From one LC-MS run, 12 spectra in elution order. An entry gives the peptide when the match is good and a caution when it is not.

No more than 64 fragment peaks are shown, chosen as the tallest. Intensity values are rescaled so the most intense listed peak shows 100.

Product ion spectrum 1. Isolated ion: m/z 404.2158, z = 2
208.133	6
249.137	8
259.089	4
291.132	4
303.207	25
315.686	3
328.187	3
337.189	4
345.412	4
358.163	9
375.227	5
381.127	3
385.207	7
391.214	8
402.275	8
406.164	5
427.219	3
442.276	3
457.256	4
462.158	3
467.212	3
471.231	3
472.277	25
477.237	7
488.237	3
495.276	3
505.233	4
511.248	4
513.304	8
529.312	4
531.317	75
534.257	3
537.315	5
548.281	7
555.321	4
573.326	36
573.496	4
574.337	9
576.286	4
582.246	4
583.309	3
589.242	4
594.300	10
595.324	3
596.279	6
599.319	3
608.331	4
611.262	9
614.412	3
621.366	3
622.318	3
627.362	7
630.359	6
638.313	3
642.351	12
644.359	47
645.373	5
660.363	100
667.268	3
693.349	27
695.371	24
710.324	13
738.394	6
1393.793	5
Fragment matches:
| m/z | ion |
|---|---|
| 303.207 | y3 +VGK |
| 402.275 | y4 +V |
| 531.317 | y5 +Q(+0.98) |
| 660.363 | y6 +E |
| 406.164 | b3 +FEQ(+0.98) |
| 505.233 | b4 +V |
| 642.351 | y6-H2O |
| 477.237 | a4 |
| 328.187 | internal Q(+0.98)VV |
| 358.163 | internal EQ(+0.98)V |
Proposed peptide: FEQ(+0.98)VVGK (probable)
Elemental formula: C37H58N8O12 | Calculated monoisotopic mass: 806.4174 Da | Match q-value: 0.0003

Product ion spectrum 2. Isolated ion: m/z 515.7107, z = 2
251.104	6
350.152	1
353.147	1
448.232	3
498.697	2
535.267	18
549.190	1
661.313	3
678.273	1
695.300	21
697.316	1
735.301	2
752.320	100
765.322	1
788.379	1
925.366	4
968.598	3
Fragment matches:
| m/z | ion |
|---|---|
| 448.232 | y3 +C(+57.02)LR |
| 535.267 | y4 +S |
| 695.300 | y5 +C(+57.02) |
| 752.320 | y6 +G |
| 678.273 | y5-NH3 |
| 735.301 | y6-NH3 |
| 251.104 | a2 |
Proposed peptide: DYGC(+57.02)SC(+57.02)LR (confident)
Elemental formula: C40H63N13O15S2 | Calculated monoisotopic mass: 1029.4008 Da | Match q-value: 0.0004 | Peptide ends: one end was not made by the enzyme

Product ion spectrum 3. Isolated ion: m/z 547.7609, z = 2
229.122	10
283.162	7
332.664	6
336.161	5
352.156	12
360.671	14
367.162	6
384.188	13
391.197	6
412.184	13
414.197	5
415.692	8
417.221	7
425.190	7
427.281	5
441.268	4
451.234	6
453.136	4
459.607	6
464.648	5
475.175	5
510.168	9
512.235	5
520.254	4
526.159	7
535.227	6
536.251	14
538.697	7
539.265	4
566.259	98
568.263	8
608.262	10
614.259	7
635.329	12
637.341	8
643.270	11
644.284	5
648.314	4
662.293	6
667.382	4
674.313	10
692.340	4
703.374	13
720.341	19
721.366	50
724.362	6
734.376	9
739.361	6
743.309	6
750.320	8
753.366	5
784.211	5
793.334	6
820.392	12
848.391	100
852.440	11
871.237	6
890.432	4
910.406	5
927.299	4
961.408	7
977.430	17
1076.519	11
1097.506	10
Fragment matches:
| m/z | ion |
|---|---|
| 644.284 | y6 |
| 352.156 | b3 +HVD |
| 451.234 | b4 +V |
| 566.259 | b5 +D |
| 720.341 | b7 +PG |
| 360.671 | b7++ |
| 848.391 | b8 +Q |
| 977.430 | b9 +Q(+0.98) |
| 414.197 | y4-H2O |
| 512.235 | y5-NH3 |
| 415.692 | b8-H2O++ |
| 692.340 | a7 |
| 820.392 | a8 |
| 412.184 | internal PGQQ(+0.98) |
Proposed peptide: HVDVDPGQQ(+0.98)V (probable) or HVDVDPGQ(+0.98)QV (unlikely)
Localization is not certain.
Elemental formula: C46H71N13O18 | Calculated monoisotopic mass: 1093.5040 Da | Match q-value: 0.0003

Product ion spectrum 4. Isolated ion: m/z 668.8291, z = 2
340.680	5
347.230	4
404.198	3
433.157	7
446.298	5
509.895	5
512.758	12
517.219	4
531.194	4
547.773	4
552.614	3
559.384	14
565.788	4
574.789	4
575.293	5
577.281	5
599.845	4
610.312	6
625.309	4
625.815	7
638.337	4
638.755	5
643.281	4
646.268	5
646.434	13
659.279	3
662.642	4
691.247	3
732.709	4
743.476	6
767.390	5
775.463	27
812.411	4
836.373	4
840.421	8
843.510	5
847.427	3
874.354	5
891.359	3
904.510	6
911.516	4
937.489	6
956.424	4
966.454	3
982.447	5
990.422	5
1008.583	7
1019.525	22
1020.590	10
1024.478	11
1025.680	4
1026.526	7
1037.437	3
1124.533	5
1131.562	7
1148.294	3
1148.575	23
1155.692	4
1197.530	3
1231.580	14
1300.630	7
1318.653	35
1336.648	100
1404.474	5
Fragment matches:
| m/z | ion |
|---|---|
| 347.230 | y3 +TVK |
| 446.298 | y4 +V |
| 559.384 | y5 +I |
| 775.463 | y7 +ES |
| 904.510 | y8 +E |
| 1019.525 | y9 +D |
| 1148.575 | y10 +E |
| 574.789 | y10++ |
| 625.309 | y11++ +T |
| 433.157 | b4 |
| 691.247 | b6 +EE |
| 891.359 | b8 +SI |
| 990.422 | b9 +V |
| 1131.562 | y10-NH3 |
| 565.788 | y10-H2O++ |
| 1336.648 | p |
Proposed peptide: STEDEESIVTVK (confident)
Elemental formula: C55H93N13O25 | Calculated monoisotopic mass: 1335.6406 Da | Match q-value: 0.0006 | Peptide ends: one end was not made by the enzyme

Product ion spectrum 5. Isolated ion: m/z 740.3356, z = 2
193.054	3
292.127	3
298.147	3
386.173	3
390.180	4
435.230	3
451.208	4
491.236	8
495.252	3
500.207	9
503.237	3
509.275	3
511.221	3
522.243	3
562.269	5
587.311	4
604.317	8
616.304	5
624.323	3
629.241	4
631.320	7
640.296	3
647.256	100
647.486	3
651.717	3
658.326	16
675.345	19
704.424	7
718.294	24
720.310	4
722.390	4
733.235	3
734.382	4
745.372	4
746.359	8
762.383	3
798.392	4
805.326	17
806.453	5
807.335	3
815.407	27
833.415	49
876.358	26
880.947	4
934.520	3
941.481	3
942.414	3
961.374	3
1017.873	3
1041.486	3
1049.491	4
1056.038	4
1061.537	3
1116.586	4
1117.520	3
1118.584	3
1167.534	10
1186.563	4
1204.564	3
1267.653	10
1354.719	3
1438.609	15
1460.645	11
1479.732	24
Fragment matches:
| m/z | ion |
|---|---|
| 647.256 | y6 |
| 718.294 | y7 +A |
| 805.326 | y8 +S |
| 876.358 | y9 +A |
| 1117.520 | y11 +QL |
| 292.127 | b2 +YQ |
| 491.236 | b4 +AQ |
| 604.317 | b5 +L |
| 675.345 | b6 +A |
| 762.383 | b7 +S |
| 833.415 | b8 +A |
| 629.241 | y6-H2O |
| 658.326 | b6-NH3 |
| 815.407 | b8-H2O |
| 1041.486 | b10-H2O |
| 1186.563 | b12-NH3 |
Proposed peptide: YQAQLASAPEGSEE (probable)
Elemental formula: C62H94N16O26 | Calculated monoisotopic mass: 1478.6525 Da | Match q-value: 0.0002 | Peptide ends: one end was not made by the enzyme

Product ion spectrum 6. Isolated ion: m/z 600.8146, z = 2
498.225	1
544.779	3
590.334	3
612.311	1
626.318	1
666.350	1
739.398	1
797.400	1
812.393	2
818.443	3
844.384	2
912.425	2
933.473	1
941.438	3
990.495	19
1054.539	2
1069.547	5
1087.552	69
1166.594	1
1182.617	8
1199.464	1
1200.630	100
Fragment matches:
| m/z | ion |
|---|---|
| 590.334 | y4 |
| 818.443 | y6 +LD |
| 933.473 | y7 +N(+0.98) |
| 990.495 | y8 +G |
| 1087.552 | y9 +P |
| 739.398 | b7 |
| 1054.539 | b9 +WE |
| 1069.547 | y9-H2O |
| 1200.630 | p |
| 498.225 | internal PGN(+0.98)LD |
| 626.318 | internal PGN(+0.98)LDK |
Proposed peptide: LPGN(+0.98)LDKWEK (confident)
Elemental formula: C55H85N13O17 | Calculated monoisotopic mass: 1199.6186 Da | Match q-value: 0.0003

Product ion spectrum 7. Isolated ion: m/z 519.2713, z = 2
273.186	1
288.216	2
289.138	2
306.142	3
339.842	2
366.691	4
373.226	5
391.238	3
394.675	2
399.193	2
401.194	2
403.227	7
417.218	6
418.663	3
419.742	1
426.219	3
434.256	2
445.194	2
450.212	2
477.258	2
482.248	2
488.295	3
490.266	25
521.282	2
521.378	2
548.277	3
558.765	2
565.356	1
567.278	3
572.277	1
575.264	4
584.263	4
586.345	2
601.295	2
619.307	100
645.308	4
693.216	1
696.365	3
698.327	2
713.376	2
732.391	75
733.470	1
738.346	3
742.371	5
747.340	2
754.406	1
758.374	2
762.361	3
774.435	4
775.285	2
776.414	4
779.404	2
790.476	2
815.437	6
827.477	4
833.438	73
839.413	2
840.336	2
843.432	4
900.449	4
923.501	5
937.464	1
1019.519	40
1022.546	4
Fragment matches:
| m/z | ion |
|---|---|
| 403.227 | y3 +VER |
| 490.266 | y4 +S |
| 619.307 | y5 +E |
| 732.391 | y6 +L |
| 366.691 | y6++ |
| 833.438 | y7 +T |
| 417.218 | y7++ |
| 306.142 | b3 +GFT |
| 548.277 | b5 +LE |
| 601.295 | y5-H2O |
| 815.437 | y7-H2O |
| 482.248 | y8-NH3++ |
| 445.194 | internal ESVE |
Proposed peptide: GFTLESVER (confident)
Elemental formula: C45H72N12O16 | Calculated monoisotopic mass: 1036.5189 Da | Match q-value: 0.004 | Peptide ends: one end was not made by the enzyme

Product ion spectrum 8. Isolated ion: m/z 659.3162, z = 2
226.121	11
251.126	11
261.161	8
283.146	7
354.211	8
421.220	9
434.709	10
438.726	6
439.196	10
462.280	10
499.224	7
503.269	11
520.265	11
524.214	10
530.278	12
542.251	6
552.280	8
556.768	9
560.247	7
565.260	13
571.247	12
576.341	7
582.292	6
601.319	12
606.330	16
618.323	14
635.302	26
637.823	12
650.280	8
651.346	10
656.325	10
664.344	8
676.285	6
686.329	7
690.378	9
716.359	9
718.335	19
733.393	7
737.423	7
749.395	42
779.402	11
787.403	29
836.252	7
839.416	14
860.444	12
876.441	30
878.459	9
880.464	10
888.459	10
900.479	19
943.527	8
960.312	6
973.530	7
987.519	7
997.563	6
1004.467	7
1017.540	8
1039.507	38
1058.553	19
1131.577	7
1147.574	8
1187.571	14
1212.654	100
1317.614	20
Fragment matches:
| m/z | ion |
|---|---|
| 635.302 | y6 |
| 876.441 | y8 +QL |
| 438.726 | y8++ |
| 1039.507 | y9 +Y |
| 1317.614 | p |
Proposed peptide: MFYQLSQ(+0.98)NASK (unlikely) or MFYQLSQN(+0.98)ASK (unlikely)
Localization is not certain.

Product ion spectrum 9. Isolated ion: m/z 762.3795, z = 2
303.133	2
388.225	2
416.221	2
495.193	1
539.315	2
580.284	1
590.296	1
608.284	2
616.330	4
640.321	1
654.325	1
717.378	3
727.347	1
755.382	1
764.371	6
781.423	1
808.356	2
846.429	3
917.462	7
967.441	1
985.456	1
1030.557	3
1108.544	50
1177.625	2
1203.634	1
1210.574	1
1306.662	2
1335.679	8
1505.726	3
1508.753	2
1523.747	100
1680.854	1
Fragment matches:
| m/z | ion |
|---|---|
| 539.315 | y5 |
| 781.423 | y7 +LE |
| 1108.544 | y10 +PDD |
| 1335.679 | y13 +GGI |
| 303.133 | b4 |
| 416.221 | b5 +I |
| 985.456 | b10 |
| 1203.634 | y11-H2O |
| 967.441 | b10-H2O |
| 388.225 | a5 |
Proposed peptide: STGGIPDDLEHAVGR (likely)

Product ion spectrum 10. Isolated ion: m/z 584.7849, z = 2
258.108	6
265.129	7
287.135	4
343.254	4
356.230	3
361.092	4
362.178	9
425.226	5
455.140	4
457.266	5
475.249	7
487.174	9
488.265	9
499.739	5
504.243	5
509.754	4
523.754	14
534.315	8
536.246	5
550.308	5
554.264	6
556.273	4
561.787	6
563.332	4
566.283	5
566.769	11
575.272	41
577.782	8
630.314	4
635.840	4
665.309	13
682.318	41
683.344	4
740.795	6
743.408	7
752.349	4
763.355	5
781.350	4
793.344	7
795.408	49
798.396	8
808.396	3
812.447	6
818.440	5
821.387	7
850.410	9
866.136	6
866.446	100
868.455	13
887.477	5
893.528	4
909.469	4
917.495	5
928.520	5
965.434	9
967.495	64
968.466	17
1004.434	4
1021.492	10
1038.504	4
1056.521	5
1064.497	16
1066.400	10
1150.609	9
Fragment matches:
| m/z | ion |
|---|---|
| 425.226 | y3 +MFK |
| 554.264 | y4 +E |
| 682.318 | y5 +Q |
| 795.408 | y6 +I |
| 866.446 | y7 +A |
| 967.495 | y8 +T |
| 475.249 | y8-H2O++ |
| 258.108 | internal QE |
Proposed peptide: NSTAIQEMFK (confident)
Elemental formula: C50H81N13O17S | Calculated monoisotopic mass: 1167.5594 Da | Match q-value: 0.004 | Peptide ends: one end was not made by the enzyme

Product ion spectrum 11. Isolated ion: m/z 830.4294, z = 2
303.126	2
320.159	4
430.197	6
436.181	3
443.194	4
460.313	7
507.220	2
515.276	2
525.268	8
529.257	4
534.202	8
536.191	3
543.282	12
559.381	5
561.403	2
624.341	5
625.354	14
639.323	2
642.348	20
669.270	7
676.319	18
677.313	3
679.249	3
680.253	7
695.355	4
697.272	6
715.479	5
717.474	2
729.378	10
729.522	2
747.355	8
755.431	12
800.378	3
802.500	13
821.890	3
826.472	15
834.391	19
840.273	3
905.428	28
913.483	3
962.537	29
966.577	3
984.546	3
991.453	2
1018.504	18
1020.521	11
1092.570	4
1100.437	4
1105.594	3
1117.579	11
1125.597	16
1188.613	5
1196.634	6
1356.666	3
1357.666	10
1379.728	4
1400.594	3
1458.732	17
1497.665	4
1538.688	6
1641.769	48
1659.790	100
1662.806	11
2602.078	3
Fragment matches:
| m/z | ion |
|---|---|
| 676.319 | y6 |
| 747.355 | y7 +A |
| 834.391 | y8 +S |
| 905.428 | y9 +A |
| 1018.504 | y10 +I |
| 1117.579 | y11 +V |
| 1188.613 | y12 +A |
| 543.282 | b6 |
| 642.348 | b7 +V |
| 755.431 | b8 +I |
| 826.472 | b9 +A |
| 984.546 | b11 +SA |
| 525.268 | b6-H2O |
| 624.341 | b7-H2O |
Proposed peptide: SAIAEAVIASAPSESEK (probable)
Elemental formula: C70H118N18O28 | Calculated monoisotopic mass: 1658.8363 Da | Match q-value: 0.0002 | Peptide ends: one end was not made by the enzyme

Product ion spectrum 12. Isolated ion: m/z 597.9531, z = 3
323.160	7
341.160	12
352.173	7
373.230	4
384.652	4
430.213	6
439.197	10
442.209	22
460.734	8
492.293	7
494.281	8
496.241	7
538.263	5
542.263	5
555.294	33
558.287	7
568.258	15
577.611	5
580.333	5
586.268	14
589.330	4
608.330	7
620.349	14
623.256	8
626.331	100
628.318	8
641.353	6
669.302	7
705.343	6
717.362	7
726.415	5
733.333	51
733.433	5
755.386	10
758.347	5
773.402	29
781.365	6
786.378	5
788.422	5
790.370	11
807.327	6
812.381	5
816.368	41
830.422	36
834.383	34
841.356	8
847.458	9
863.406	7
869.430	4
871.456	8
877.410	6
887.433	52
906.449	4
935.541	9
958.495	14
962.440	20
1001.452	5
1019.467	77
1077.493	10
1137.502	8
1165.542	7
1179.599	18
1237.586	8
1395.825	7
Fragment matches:
| m/z | ion |
|---|---|
| 341.160 | y3 +HAN |
| 442.209 | y4 +T |
| 555.294 | y5 +L |
| 626.331 | y6 +A |
| 773.402 | y7 +F |
| 830.422 | y8 +G |
| 439.197 | b4 |
| 586.268 | b5 +F |
| 733.333 | b6 +F |
| 834.383 | b7 +T |
| 962.440 | b9 +AG |
| 1019.467 | b10 +G |
| 1237.586 | b12 +FA |
| 538.263 | y5-NH3 |
| 755.386 | y7-H2O |
| 869.430 | y9-H2O |
| 568.258 | b5-H2O |
| 816.368 | b7-H2O |
| 1001.452 | b10-H2O |
| 705.343 | a6 |
Proposed peptide: DVHSFFTAGGFALTHAN (confident)
Elemental formula: C82H114N22O24 | Calculated monoisotopic mass: 1790.8376 Da | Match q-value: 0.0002 | Peptide ends: one end was not made by the enzyme

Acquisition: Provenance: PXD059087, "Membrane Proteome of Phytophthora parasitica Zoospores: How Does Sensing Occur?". The sample was taken from Phytophthora nicotianae. Conditions of this sample: material: zoospore flagella membrane fraction; time: zoospore stage; medium: V8 liquid medium, then 2% water agar for 7 days, zoospores released in water; extract: membrane-enriched (Mem-PER), SDS-PAGE gel band in-gel tryptic digest. The protease here was trypsin. Instrument for these spectra: timsTOF Pro.